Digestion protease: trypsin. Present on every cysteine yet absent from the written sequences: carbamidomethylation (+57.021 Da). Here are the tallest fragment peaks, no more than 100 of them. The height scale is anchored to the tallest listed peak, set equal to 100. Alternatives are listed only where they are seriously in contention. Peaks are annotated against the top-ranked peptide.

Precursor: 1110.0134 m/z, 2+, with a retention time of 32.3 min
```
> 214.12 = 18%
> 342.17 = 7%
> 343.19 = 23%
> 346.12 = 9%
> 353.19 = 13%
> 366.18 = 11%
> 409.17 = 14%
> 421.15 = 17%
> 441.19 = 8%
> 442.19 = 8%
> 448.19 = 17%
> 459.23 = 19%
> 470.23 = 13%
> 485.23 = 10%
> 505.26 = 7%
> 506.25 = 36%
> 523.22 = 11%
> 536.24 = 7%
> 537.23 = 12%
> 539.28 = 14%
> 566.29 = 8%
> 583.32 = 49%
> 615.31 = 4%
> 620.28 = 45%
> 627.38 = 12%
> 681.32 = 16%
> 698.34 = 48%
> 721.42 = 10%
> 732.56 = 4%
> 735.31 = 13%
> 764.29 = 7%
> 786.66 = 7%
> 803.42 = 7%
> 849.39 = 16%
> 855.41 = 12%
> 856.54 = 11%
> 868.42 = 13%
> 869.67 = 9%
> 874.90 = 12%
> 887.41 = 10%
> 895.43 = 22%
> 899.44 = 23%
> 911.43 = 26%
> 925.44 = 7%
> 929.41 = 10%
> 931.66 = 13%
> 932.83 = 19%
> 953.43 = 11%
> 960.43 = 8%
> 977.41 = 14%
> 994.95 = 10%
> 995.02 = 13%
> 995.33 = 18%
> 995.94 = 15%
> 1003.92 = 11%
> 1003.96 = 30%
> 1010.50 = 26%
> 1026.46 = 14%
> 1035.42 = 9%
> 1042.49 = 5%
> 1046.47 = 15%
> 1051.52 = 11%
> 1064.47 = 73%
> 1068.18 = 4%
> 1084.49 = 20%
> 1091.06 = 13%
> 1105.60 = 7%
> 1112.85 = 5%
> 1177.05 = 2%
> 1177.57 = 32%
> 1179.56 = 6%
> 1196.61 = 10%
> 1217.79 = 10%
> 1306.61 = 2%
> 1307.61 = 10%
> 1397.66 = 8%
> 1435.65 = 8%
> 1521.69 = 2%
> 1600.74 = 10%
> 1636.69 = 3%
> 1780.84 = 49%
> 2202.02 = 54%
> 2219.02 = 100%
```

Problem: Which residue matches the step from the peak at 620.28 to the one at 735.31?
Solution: The residue matching the gap of 115.03 is aspartate (D), residue mass 115.03.

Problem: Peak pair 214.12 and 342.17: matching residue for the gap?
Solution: The gap comes to 128.05. The residue that fits is glutamine (Q), residue mass 128.06.

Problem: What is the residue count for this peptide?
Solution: It contains 19 residues.

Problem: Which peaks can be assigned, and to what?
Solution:
214.12 b2+
342.17 b3+
470.23 b4+
505.26 y4+
566.29 b5-NH3+
583.32 b5+
620.28 y5+
681.32 b6-NH3+
698.34 b6+
735.31 y6+
895.43 b8-H2O+
994.95 y17-NH3++
1042.49 b9+
1046.47 y9-H2O+
1064.47 y9+
1177.57 y10+
1306.61 y11+
1521.69 y13+
1636.69 y14+
2219.02 precursor+

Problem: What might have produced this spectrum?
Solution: NVQQLDSQEISEIDDAMQR
Estimated confidence: secure, 99%

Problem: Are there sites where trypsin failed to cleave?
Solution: None.

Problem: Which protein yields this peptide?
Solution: Titin isoform X1 (LOC107827382, A0A1S4D973, Nicotiana tabacum), residues 2369 to 2387.

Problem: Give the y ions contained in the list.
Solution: y4, y5, y6, y9, y10, y11, y13 and y14.